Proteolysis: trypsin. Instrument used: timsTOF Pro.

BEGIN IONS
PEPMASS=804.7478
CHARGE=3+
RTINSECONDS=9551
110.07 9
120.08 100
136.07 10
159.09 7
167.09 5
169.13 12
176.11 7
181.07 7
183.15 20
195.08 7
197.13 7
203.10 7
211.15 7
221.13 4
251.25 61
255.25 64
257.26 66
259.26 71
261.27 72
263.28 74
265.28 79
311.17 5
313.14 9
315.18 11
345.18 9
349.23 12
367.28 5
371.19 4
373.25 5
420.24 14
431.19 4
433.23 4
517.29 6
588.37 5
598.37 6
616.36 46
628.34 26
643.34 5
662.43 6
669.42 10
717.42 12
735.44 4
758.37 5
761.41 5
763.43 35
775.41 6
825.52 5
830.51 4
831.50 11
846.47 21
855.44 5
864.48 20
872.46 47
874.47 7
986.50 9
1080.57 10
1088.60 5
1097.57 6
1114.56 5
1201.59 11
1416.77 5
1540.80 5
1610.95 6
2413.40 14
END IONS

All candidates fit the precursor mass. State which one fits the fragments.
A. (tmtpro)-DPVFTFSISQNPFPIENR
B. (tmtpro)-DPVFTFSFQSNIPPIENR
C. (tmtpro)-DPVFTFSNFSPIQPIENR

A, i.e. (tmtpro)-DPVFTFSISQNPFPIENR. Matched fragment ions of the b and y series: 12 for A, 6 for B and 6 for C.

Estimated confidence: 0.90
Peak identities: imm. F = 120.08 | b1 = 420.24 | b2 = 517.29 | a3 = 588.37 | b3 = 616.36 | y5 = 628.34 | a4 = 735.44 | b4 = 763.43 | y6 = 775.41 | b5-H2O = 846.47 | y7-NH3 = 855.44 | b5 = 864.48 | y7 = 872.46 | y8 = 986.50 | b7-H2O = 1080.57 | y9 = 1114.56 | y10 = 1201.59 | b11 = 1540.80